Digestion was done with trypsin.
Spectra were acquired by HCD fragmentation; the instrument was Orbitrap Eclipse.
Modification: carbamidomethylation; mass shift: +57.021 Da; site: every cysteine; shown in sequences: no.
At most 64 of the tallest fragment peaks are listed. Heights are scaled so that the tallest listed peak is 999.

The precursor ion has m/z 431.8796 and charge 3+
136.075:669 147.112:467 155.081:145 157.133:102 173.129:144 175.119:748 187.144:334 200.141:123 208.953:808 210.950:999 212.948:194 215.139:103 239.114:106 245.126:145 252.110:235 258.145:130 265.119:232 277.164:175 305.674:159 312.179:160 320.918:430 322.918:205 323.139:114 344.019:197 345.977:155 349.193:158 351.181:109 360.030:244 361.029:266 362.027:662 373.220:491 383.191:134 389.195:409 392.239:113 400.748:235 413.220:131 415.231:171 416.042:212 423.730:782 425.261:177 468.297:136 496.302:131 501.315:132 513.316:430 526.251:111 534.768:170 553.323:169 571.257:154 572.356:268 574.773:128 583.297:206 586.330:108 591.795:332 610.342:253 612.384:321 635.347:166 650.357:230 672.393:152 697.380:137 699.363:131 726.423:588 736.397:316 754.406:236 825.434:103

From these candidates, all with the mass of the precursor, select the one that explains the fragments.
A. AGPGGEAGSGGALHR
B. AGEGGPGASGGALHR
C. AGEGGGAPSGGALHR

Candidate A, AGPGGEAGSGGALHR. Matching b and y ions: 15 for A, 13 for B and 11 for C.

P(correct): 99%
Interpreted peaks: 175.119 y(1), 277.164 y(5)^2, 305.674 y(6)^2, 312.179 y(2), 349.193 y(7)^2, 389.195 y(13)^3, 413.220 y(9)^2, 425.261 y(3), 496.302 y(4), 526.251 y(12)-NH3^2, 534.768 y(12)^2, 553.323 y(5), 574.773 y(13)-NH3^2, 583.297 y(13)^2, 610.342 y(6), 697.380 y(7), 736.397 y(8)-H2O, 754.406 y(8), 825.434 y(9)